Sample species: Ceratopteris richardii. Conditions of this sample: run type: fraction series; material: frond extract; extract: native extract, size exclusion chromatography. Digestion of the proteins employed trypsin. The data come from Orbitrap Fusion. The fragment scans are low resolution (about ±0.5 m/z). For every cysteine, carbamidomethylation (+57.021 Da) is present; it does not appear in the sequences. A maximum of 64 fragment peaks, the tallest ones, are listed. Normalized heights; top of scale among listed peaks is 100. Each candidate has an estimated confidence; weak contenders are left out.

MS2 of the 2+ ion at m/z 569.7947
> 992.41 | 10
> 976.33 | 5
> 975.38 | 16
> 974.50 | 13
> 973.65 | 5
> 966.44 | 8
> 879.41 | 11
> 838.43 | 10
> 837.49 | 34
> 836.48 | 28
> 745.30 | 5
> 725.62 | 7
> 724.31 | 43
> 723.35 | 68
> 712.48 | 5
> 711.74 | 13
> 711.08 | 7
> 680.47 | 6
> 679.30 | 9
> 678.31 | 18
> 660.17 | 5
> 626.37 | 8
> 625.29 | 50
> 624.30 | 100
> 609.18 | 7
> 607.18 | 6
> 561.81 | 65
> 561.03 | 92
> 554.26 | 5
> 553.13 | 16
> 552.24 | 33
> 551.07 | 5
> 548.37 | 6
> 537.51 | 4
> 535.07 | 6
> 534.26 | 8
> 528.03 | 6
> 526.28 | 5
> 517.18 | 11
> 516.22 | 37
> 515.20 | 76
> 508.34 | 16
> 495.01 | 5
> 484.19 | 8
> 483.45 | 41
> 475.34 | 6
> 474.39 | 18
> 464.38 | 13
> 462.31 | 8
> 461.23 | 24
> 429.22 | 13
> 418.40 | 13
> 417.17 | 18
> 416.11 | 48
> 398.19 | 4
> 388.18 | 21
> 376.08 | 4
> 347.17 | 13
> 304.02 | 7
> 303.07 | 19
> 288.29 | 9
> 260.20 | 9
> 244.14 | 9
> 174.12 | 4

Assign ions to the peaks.
174.12 → b1
260.20 → y2
303.07 → b2
347.17 → y3
388.18 → a3
398.19 → b3-18
416.11 → b3
417.17 → b3 isotope
461.23 → y4
462.31 → y4 isotope
474.39 → y8-18^2
483.45 → y8^2
515.20 → b4
561.03 → precursor-18^2
607.18 → y5-17
624.30 → y5
625.29 → y5 isotope
660.17 → b5-18
678.31 → b5
679.30 → b5 isotope
723.35 → y6
836.48 → y7
879.41 → b7
974.50 → b8-18
975.38 → b8-17
976.33 → b8-17 isotope
992.41 → b8

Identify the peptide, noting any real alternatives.
(+42.01)-MEIVYNSIK
Certainty: 0.99

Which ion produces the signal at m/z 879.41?
Peak at m/z 879.41, assigned b7: the first 7 residues (MEIVYNS), charge 1+.

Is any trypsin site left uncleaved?
Zero missed sites.

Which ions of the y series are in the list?
y2, y3, y4, y5, y6, y7 and y8.